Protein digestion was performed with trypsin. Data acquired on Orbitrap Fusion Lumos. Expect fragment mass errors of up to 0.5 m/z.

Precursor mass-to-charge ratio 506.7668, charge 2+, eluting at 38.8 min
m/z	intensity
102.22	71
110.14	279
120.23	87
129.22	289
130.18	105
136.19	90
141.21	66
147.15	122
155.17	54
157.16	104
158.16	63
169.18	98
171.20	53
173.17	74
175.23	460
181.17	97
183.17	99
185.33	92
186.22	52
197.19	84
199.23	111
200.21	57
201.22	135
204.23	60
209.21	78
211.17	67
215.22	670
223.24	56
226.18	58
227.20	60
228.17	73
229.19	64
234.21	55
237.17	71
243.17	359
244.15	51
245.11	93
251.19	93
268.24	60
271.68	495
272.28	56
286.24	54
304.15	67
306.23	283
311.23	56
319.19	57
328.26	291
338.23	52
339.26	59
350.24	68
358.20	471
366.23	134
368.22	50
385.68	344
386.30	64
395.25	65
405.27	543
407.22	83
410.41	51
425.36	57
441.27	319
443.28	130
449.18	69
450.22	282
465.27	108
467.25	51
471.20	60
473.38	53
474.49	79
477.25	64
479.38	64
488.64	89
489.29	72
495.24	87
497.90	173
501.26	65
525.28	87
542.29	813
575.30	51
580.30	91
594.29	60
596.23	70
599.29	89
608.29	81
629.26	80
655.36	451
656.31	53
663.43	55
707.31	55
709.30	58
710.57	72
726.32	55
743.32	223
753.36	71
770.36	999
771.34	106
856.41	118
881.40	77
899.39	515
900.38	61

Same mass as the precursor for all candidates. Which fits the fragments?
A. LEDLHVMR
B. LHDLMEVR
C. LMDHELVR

Answer A: LEDLHVMR. b and y ions matched in the spectrum: 16 for A, 6 for B and 4 for C.

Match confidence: 0.99
Peaks accounted for: immonium H at 110.14; y1-H2O at 157.16; y1 at 175.23; a2 at 215.22; b2 at 243.17; y4²⁺ at 271.68; y2 at 306.23; y5²⁺ at 328.26; b3 at 358.20; y6²⁺ at 385.68; y3 at 405.27; a4 at 443.28; y7²⁺ at 450.22; b4 at 471.20; p-H2O²⁺ at 497.90; y4-NH3 at 525.28; y4 at 542.29; a5 at 580.30; b5 at 608.29; y5 at 655.36; y5+i at 656.31; b6 at 707.31; y6-NH3 at 753.36; y6 at 770.36; y6+i at 771.34; y7-H2O at 881.40; y7 at 899.39; y7+i at 900.38